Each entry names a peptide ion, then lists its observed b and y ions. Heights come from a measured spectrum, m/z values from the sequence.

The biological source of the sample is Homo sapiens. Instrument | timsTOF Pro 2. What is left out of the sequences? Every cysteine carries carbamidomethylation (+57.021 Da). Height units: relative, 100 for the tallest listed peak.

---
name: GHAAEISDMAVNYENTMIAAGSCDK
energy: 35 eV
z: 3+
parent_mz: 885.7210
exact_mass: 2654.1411
peaks:
- {mass: 476.715, intensity: 100, annotation: "y9^2+"}
- {mass: 492.216, intensity: 55, annotation: "b10^2+"}
- {mass: 527.239, intensity: 59, annotation: "y10^2+"}
- {mass: 541.750, intensity: 46, annotation: "b11^2+"}
- {mass: 566.224, intensity: 30, annotation: "y5"}
- {mass: 579.289, intensity: 13, annotation: "b6"}
- {mass: 598.772, intensity: 48, annotation: "b12^2+"}
- {mass: 637.261, intensity: 28, annotation: "y6"}
- {mass: 666.321, intensity: 33, annotation: "b7"}
- {mass: 680.304, intensity: 35, annotation: "b13^2+"}
- {mass: 708.298, intensity: 79, annotation: "y7"}
- {mass: 781.348, intensity: 77, annotation: "b8"}
- {mass: 821.382, intensity: 35, annotation: "y8"}
- {mass: 852.370, intensity: 33, annotation: "b16^2+"}
- {mass: 872.387, intensity: 62, annotation: "y16^2+"}
- {mass: 912.388, intensity: 22, annotation: "b9"}
- {mass: 952.423, intensity: 37, annotation: "y9"}
- {mass: 974.432, intensity: 86, annotation: "b18^2+"}
- {mass: 983.425, intensity: 63, annotation: "b10"}
- {mass: 1009.951, intensity: 40, annotation: "b19^2+"}
- {mass: 1053.470, intensity: 42, annotation: "y10"}
- {mass: 1082.494, intensity: 41, annotation: "b11"}
- {mass: 1095.479, intensity: 28, annotation: "y20^2+"}
- {mass: 1167.513, intensity: 15, annotation: "y11"}
- {mass: 1196.536, intensity: 34, annotation: "b12"}
- {mass: 1296.556, intensity: 9, annotation: "y12"}
- {mass: 1299.567, intensity: 25, annotation: "y24^2+"}

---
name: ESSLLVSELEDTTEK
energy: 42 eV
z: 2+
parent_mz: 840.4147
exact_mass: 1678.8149
peaks:
- {mass: 304.114, intensity: 69, annotation: "b3"}
- {mass: 417.198, intensity: 85, annotation: "b4"}
- {mass: 478.251, intensity: 19, annotation: "y4"}
- {mass: 530.282, intensity: 28, annotation: "b5"}
- {mass: 593.278, intensity: 31, annotation: "y5"}
- {mass: 629.350, intensity: 53, annotation: "b6"}
- {mass: 716.383, intensity: 32, annotation: "b7"}
- {mass: 722.320, intensity: 49, annotation: "y6"}
- {mass: 835.404, intensity: 52, annotation: "y7"}
- {mass: 845.425, intensity: 29, annotation: "b8"}
- {mass: 964.447, intensity: 18, annotation: "y8"}
- {mass: 1051.479, intensity: 100, annotation: "y9"}
- {mass: 1150.547, intensity: 33, annotation: "y10"}
- {mass: 1376.716, intensity: 65, annotation: "y12"}

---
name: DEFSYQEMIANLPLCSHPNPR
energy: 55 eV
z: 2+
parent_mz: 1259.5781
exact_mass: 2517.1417
peaks:
- {mass: 392.145, intensity: 5, annotation: "b3"}
- {mass: 483.267, intensity: 55, annotation: "y4"}
- {mass: 642.241, intensity: 37, annotation: "b5"}
- {mass: 707.358, intensity: 41, annotation: "y6"}
- {mass: 867.389, intensity: 12, annotation: "y7"}
- {mass: 899.342, intensity: 36, annotation: "b7"}
- {mass: 1030.382, intensity: 4, annotation: "b8"}
- {mass: 1077.526, intensity: 100, annotation: "y9"}
- {mass: 1190.610, intensity: 33, annotation: "y10"}
- {mass: 1304.653, intensity: 72, annotation: "y11"}
- {mass: 1375.690, intensity: 25, annotation: "y12"}
- {mass: 1441.630, intensity: 35, annotation: "b12"}

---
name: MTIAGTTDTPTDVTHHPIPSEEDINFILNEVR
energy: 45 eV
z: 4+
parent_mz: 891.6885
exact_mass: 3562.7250
peaks:
- {mass: 315.682, intensity: 61, annotation: "y5^2+"}
- {mass: 417.217, intensity: 70, annotation: "b4"}
- {mass: 517.273, intensity: 59, annotation: "y4"}
- {mass: 630.357, intensity: 21, annotation: "y5"}
- {mass: 676.333, intensity: 73, annotation: "b7"}
- {mass: 743.441, intensity: 100, annotation: "y6"}
- {mass: 745.878, intensity: 57, annotation: "y12^2+"}
- {mass: 837.920, intensity: 38, annotation: "y14^2+"}
- {mass: 840.388, intensity: 4, annotation: "b16^2+"}
- {mass: 890.509, intensity: 75, annotation: "y7"}
- {mass: 892.408, intensity: 69, annotation: "b9"}
- {mass: 989.461, intensity: 15, annotation: "b10"}
- {mass: 1004.552, intensity: 20, annotation: "y8"}
- {mass: 1011.518, intensity: 37, annotation: "y17^2+"}
- {mass: 1117.636, intensity: 22, annotation: "y9"}
- {mass: 1224.055, intensity: 28, annotation: "b23^2+"}
- {mass: 1280.597, intensity: 28, annotation: "b24^2+"}
- {mass: 1337.619, intensity: 38, annotation: "b25^2+"}
- {mass: 1361.706, intensity: 28, annotation: "y11"}
- {mass: 1411.153, intensity: 27, annotation: "b26^2+"}
- {mass: 1542.710, intensity: 18, annotation: "b15"}
- {mass: 1674.833, intensity: 15, annotation: "y14"}

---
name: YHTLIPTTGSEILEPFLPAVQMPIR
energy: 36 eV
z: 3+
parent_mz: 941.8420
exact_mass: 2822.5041
peaks:
- {mass: 385.256, intensity: 27, annotation: "y3"}
- {mass: 402.177, intensity: 26, annotation: "b3"}
- {mass: 456.260, intensity: 75, annotation: "y8^2+"}
- {mass: 512.802, intensity: 34, annotation: "y9^2+"}
- {mass: 515.261, intensity: 19, annotation: "b4"}
- {mass: 516.296, intensity: 15, annotation: "y4"}
- {mass: 600.798, intensity: 91, annotation: "b11^2+"}
- {mass: 628.345, intensity: 42, annotation: "b5"}
- {mass: 634.863, intensity: 100, annotation: "y11^2+"}
- {mass: 644.355, intensity: 25, annotation: "y5"}
- {mass: 657.340, intensity: 13, annotation: "b12^2+"}
- {mass: 699.384, intensity: 22, annotation: "y12^2+"}
- {mass: 713.882, intensity: 65, annotation: "b13^2+"}
- {mass: 725.398, intensity: 15, annotation: "b6"}
- {mass: 743.423, intensity: 7, annotation: "y6"}
- {mass: 755.926, intensity: 22, annotation: "y13^2+"}
- {mass: 778.404, intensity: 63, annotation: "b14^2+"}
- {mass: 812.468, intensity: 16, annotation: "y14^2+"}
- {mass: 814.460, intensity: 16, annotation: "y7"}
- {mass: 826.446, intensity: 21, annotation: "b7"}
- {mass: 826.930, intensity: 54, annotation: "b15^2+"}
- {mass: 900.464, intensity: 28, annotation: "b16^2+"}
- {mass: 911.513, intensity: 93, annotation: "y8"}
- {mass: 927.493, intensity: 10, annotation: "b8"}
- {mass: 949.016, intensity: 22, annotation: "y17^2+"}
- {mass: 957.006, intensity: 48, annotation: "b17^2+"}
- {mass: 984.515, intensity: 16, annotation: "b9"}
- {mass: 1005.533, intensity: 22, annotation: "b18^2+"}
- {mass: 1024.597, intensity: 31, annotation: "y9"}
- {mass: 1071.547, intensity: 16, annotation: "b10"}
- {mass: 1098.590, intensity: 23, annotation: "y20^2+"}
- {mass: 1171.666, intensity: 33, annotation: "y10"}
- {mass: 1200.589, intensity: 15, annotation: "b11"}
- {mass: 1268.718, intensity: 56, annotation: "y11"}
- {mass: 1313.674, intensity: 9, annotation: "b12"}
- {mass: 1397.761, intensity: 12, annotation: "y12"}
- {mass: 1555.800, intensity: 17, annotation: "b14"}

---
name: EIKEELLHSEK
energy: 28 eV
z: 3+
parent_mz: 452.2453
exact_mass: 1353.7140
peaks:
- {mass: 250.627, intensity: 69, annotation: "y4^2+"}
- {mass: 363.187, intensity: 100, annotation: "y3"}
- {mass: 428.232, intensity: 76, annotation: "y7^2+"}
- {mass: 500.246, intensity: 75, annotation: "y4"}
- {mass: 556.801, intensity: 91, annotation: "y9^2+"}
- {mass: 613.330, intensity: 46, annotation: "y5"}
- {mass: 726.414, intensity: 60, annotation: "y6"}
- {mass: 742.398, intensity: 51, annotation: "b6"}
- {mass: 855.457, intensity: 44, annotation: "y7"}
- {mass: 984.500, intensity: 52, annotation: "y8"}

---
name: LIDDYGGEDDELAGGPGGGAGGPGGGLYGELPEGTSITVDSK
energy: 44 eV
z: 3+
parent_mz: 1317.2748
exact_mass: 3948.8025
peaks:
- {mass: 349.172, intensity: 45, annotation: "y3"}
- {mass: 457.229, intensity: 30, annotation: "b4"}
- {mass: 549.288, intensity: 100, annotation: "y5"}
- {mass: 623.830, intensity: 24, annotation: "y12^2+"}
- {mass: 677.314, intensity: 46, annotation: "b6"}
- {mass: 749.404, intensity: 19, annotation: "y7"}
- {mass: 798.394, intensity: 44, annotation: "y15^2+"}
- {mass: 863.378, intensity: 38, annotation: "b8"}
- {mass: 907.473, intensity: 44, annotation: "y9"}
- {mass: 978.405, intensity: 27, annotation: "b9"}
- {mass: 988.994, intensity: 22, annotation: "y20^2+"}
- {mass: 1017.505, intensity: 52, annotation: "y21^2+"}
- {mass: 1046.016, intensity: 68, annotation: "y22^2+"}
- {mass: 1133.568, intensity: 65, annotation: "y11"}
- {mass: 1215.593, intensity: 41, annotation: "y27^2+"}
- {mass: 1222.475, intensity: 29, annotation: "b11"}
- {mass: 1244.104, intensity: 31, annotation: "y28^2+"}
- {mass: 1246.652, intensity: 21, annotation: "y12"}
- {mass: 1272.614, intensity: 52, annotation: "y29^2+"}
- {mass: 1308.133, intensity: 30, annotation: "y30^2+"}
- {mass: 1335.559, intensity: 33, annotation: "b12"}
- {mass: 1406.596, intensity: 33, annotation: "b13"}
- {mass: 1463.617, intensity: 40, annotation: "b14"}

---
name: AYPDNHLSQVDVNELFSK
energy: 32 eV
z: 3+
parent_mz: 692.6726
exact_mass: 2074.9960
peaks:
- {mass: 381.213, intensity: 100, annotation: "y3"}
- {mass: 623.340, intensity: 42, annotation: "y5"}
- {mass: 737.383, intensity: 70, annotation: "y6"}
- {mass: 815.415, intensity: 40, annotation: "y14^2+"}
- {mass: 921.455, intensity: 57, annotation: "y16^2+"}
- {mass: 921.936, intensity: 60, annotation: "b16^2+"}
- {mass: 951.478, intensity: 41, annotation: "y8"}
- {mass: 1050.547, intensity: 25, annotation: "y9"}
- {mass: 1378.721, intensity: 42, annotation: "y12"}

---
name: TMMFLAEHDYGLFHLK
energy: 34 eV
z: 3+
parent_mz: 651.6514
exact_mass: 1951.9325
peaks:
- {mass: 397.256, intensity: 51, annotation: "y3"}
- {mass: 544.324, intensity: 41, annotation: "y4"}
- {mass: 565.293, intensity: 55, annotation: "y9^2+"}
- {mass: 629.814, intensity: 55, annotation: "y10^2+"}
- {mass: 657.408, intensity: 100, annotation: "y5"}
- {mass: 665.333, intensity: 50, annotation: "y11^2+"}
- {mass: 714.430, intensity: 46, annotation: "y6"}
- {mass: 721.875, intensity: 47, annotation: "y12^2+"}
- {mass: 778.849, intensity: 29, annotation: "b13^2+"}
- {mass: 795.409, intensity: 61, annotation: "y13^2+"}
- {mass: 860.929, intensity: 63, annotation: "y14^2+"}
- {mass: 877.493, intensity: 48, annotation: "y7"}
- {mass: 926.450, intensity: 53, annotation: "y15^2+"}
- {mass: 992.520, intensity: 73, annotation: "y8"}
- {mass: 1129.579, intensity: 23, annotation: "y9"}
- {mass: 1258.621, intensity: 22, annotation: "y10"}
- {mass: 1329.659, intensity: 70, annotation: "y11"}

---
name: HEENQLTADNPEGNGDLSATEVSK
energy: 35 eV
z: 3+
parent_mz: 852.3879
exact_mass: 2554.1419
peaks:
- {mass: 426.696, intensity: 87, annotation: "b7^2+"}
- {mass: 519.728, intensity: 68, annotation: "b9^2+"}
- {mass: 638.253, intensity: 87, annotation: "b5"}
- {mass: 689.797, intensity: 20, annotation: "b12^2+"}
- {mass: 702.336, intensity: 96, annotation: "y14^2+"}
- {mass: 721.373, intensity: 41, annotation: "y7"}
- {mass: 751.337, intensity: 76, annotation: "b6"}
- {mass: 803.840, intensity: 70, annotation: "b15^2+"}
- {mass: 816.871, intensity: 48, annotation: "y16^2+"}
- {mass: 852.385, intensity: 29, annotation: "b7"}
- {mass: 852.390, intensity: 64, annotation: "y17^2+"}
- {mass: 1006.505, intensity: 53, annotation: "y10"}
- {mass: 1038.449, intensity: 76, annotation: "b9"}
- {mass: 1120.548, intensity: 60, annotation: "y11"}
- {mass: 1152.492, intensity: 100, annotation: "b10"}
- {mass: 1403.665, intensity: 41, annotation: "y14"}

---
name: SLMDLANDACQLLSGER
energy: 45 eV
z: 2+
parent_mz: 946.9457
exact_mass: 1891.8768
peaks:
- {mass: 201.123, intensity: 51, annotation: "b2"}
- {mass: 332.164, intensity: 30, annotation: "b3"}
- {mass: 361.183, intensity: 24, annotation: "y3"}
- {mass: 447.191, intensity: 58, annotation: "b4"}
- {mass: 448.215, intensity: 100, annotation: "y4"}
- {mass: 560.275, intensity: 80, annotation: "b5"}
- {mass: 561.299, intensity: 45, annotation: "y5"}
- {mass: 631.312, intensity: 44, annotation: "b6"}
- {mass: 674.383, intensity: 48, annotation: "y6"}
- {mass: 802.442, intensity: 64, annotation: "y7"}
- {mass: 860.382, intensity: 44, annotation: "b8"}
- {mass: 962.472, intensity: 61, annotation: "y8"}
- {mass: 1033.510, intensity: 58, annotation: "y9"}
- {mass: 1091.450, intensity: 16, annotation: "b10"}
- {mass: 1148.536, intensity: 28, annotation: "y10"}
- {mass: 1262.579, intensity: 65, annotation: "y11"}
- {mass: 1333.616, intensity: 72, annotation: "y12"}
- {mass: 1446.701, intensity: 17, annotation: "y13"}
- {mass: 1561.728, intensity: 18, annotation: "y14"}

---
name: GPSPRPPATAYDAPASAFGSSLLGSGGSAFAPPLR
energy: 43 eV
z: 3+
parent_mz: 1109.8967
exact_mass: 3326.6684
peaks:
- {mass: 431.233, intensity: 43, annotation: "b9^2+"}
- {mass: 482.309, intensity: 100, annotation: "y4"}
- {mass: 495.267, intensity: 4, annotation: "b5"}
- {mass: 553.346, intensity: 23, annotation: "y5"}
- {mass: 641.315, intensity: 43, annotation: "b13^2+"}
- {mass: 700.414, intensity: 27, annotation: "y6"}
- {mass: 725.360, intensity: 21, annotation: "b15^2+"}
- {mass: 771.451, intensity: 19, annotation: "y7"}
- {mass: 787.420, intensity: 25, annotation: "y17^2+"}
- {mass: 804.394, intensity: 38, annotation: "b17^2+"}
- {mass: 858.483, intensity: 21, annotation: "y8"}
- {mass: 860.954, intensity: 38, annotation: "y18^2+"}
- {mass: 861.458, intensity: 15, annotation: "b9"}
- {mass: 877.928, intensity: 35, annotation: "b18^2+"}
- {mass: 906.439, intensity: 32, annotation: "b19^2+"}
- {mass: 915.505, intensity: 23, annotation: "y9"}
- {mass: 949.955, intensity: 44, annotation: "b20^2+"}
- {mass: 972.526, intensity: 55, annotation: "y10"}
- {mass: 1050.013, intensity: 68, annotation: "b22^2+"}
- {mass: 1059.553, intensity: 26, annotation: "y23^2+"}
- {mass: 1059.558, intensity: 25, annotation: "y11"}
- {mass: 1106.555, intensity: 17, annotation: "b23^2+"}
- {mass: 1116.580, intensity: 65, annotation: "y12"}
- {mass: 1117.066, intensity: 15, annotation: "y24^2+"}
- {mass: 1135.066, intensity: 20, annotation: "b24^2+"}
- {mass: 1210.585, intensity: 68, annotation: "b12"}
- {mass: 1229.664, intensity: 25, annotation: "y13"}
- {mass: 1235.604, intensity: 41, annotation: "b27^2+"}
- {mass: 1281.622, intensity: 46, annotation: "b13"}
- {mass: 1284.640, intensity: 53, annotation: "y27^2+"}
- {mass: 1423.691, intensity: 15, annotation: "b31^2+"}